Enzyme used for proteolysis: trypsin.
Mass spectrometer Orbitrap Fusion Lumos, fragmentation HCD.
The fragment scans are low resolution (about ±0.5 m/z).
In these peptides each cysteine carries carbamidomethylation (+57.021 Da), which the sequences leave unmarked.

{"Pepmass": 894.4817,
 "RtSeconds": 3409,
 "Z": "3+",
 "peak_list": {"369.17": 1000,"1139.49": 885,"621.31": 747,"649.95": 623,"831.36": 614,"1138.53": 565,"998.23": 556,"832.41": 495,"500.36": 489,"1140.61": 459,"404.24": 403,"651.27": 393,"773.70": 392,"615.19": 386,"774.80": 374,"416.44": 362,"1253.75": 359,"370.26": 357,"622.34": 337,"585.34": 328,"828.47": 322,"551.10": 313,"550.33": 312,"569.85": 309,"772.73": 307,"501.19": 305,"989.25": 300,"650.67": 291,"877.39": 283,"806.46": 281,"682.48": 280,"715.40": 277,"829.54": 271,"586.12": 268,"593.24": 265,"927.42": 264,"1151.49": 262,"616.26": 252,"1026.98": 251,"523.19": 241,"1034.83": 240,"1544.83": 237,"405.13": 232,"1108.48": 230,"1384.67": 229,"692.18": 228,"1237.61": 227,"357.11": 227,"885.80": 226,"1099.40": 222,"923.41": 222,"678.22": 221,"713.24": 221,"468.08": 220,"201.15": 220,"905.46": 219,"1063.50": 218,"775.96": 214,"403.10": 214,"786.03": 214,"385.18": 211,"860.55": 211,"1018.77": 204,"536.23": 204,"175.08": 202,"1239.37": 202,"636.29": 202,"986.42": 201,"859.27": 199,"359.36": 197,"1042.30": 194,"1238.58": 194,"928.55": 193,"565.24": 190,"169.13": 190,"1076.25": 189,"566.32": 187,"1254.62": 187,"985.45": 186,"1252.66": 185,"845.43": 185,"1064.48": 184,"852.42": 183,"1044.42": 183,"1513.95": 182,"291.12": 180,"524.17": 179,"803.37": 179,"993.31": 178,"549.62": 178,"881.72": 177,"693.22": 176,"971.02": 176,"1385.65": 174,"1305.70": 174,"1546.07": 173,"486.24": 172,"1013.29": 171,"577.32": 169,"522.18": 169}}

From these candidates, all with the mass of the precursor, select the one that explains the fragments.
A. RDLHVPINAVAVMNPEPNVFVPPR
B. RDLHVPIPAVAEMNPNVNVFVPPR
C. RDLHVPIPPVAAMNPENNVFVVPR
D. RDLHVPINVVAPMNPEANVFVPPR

Option B.

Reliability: near certain, 99%
Ion assignments:
y1	175.08
a3	357.11
y3	369.17
y3 isotope	370.26
b3	385.18
b7^2	416.44
y4	468.08
b9^2	500.36
b4	522.18
y10^2	569.85
b11^2	585.34
a5	593.24
y5	615.19
b5	621.31
b5 isotope	622.34
b12^2	649.95
y12^2	692.18
b13^2	715.40
b14^2	772.73
y7	828.47
b7	831.36
y16^2	877.39
y8	927.42
y10	1138.53
y11	1252.66